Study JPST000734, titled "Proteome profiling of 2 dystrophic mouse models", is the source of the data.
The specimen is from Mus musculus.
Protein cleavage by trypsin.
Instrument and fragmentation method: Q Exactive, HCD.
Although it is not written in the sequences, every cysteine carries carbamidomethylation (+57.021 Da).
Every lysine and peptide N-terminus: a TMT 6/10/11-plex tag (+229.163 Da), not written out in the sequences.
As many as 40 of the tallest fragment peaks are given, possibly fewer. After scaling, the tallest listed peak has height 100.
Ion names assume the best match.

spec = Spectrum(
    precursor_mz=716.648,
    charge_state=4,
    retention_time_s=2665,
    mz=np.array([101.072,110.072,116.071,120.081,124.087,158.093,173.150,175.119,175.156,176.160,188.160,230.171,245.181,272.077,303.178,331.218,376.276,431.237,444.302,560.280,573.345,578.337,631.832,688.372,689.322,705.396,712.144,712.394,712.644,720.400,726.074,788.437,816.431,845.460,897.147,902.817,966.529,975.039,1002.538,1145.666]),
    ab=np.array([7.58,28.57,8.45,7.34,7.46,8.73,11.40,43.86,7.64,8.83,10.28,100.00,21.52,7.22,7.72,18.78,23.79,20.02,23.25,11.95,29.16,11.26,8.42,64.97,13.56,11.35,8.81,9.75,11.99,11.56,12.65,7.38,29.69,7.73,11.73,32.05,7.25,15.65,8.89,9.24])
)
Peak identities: intact tag 230.171 | b4 688.372 | y1 175.119 | b5 816.431 | b3 573.345 | b2 444.302 | y3 431.237 | b1 331.218 | y12++ 975.039 | y5 689.322 | y14+++ 726.074 | parent-NH3++++ isotope 712.644 | y4 560.280 | y10+++ 578.337 | parent-NH3++++ 712.394 | b7 1002.538 | parent-H2O++++ 712.144 | y1-NH3 158.093 | y8++ 631.832 | y2 303.178 | imm Q 101.072 | a5 788.437 | y12-NH3++ 966.529
Likeliest peptide: TLEDQVSELKSKEEEQQR (confidence 99%)
Calculated monoisotopic mass: 2862.5543 Da
Explained intensity: 68%
Cleavages seen: 14 of 17
Measured neutral mass: 2862.563 Da
Order not shown by the fragments: L9-K10, S11-E13